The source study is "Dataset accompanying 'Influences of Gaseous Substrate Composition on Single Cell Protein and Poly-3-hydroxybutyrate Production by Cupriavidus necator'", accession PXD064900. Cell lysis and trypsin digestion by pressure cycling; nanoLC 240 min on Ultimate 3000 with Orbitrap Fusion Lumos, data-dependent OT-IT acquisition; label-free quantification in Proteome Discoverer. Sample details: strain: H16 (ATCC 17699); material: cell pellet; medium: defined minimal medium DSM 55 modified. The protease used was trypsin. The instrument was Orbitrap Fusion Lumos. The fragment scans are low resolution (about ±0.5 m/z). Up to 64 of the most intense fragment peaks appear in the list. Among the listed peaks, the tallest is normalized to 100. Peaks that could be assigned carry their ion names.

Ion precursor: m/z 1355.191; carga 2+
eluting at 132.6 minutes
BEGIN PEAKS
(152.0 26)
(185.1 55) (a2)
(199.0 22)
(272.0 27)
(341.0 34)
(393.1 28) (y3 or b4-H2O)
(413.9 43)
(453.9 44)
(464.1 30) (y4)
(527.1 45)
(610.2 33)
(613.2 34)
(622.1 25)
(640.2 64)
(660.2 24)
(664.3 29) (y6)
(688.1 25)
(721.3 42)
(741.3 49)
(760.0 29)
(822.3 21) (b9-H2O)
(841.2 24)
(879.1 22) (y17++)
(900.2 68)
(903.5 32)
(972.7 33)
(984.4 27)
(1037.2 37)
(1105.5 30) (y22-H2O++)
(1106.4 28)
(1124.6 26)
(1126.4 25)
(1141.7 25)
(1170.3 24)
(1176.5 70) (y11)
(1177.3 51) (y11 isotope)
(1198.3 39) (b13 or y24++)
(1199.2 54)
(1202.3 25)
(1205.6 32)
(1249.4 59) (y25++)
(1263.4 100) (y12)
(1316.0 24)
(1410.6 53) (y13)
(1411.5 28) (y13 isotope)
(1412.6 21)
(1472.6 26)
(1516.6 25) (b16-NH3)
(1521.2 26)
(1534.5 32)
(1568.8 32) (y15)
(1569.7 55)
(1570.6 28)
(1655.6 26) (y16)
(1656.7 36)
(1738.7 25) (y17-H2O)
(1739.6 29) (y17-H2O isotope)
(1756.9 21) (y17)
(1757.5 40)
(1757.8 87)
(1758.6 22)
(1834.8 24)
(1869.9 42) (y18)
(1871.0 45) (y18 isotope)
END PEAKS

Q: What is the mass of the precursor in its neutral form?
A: The neutral mass is 2708.367 Da, from (m/z − 1.00728) × 2.

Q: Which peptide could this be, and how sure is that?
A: VITPAGDGEITSGTFSPSLSQSIAFAR
Estimated confidence: 99%

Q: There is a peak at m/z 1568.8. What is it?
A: The ion at m/z 1568.8 is y15, corresponding to the last 15 residues (GTFSPSLSQSIAFAR), charge 1+.

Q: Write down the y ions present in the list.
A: y4, y6, y11, y12, y13, y15, y16, y17, y18 and y25.

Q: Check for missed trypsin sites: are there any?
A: Zero missed sites.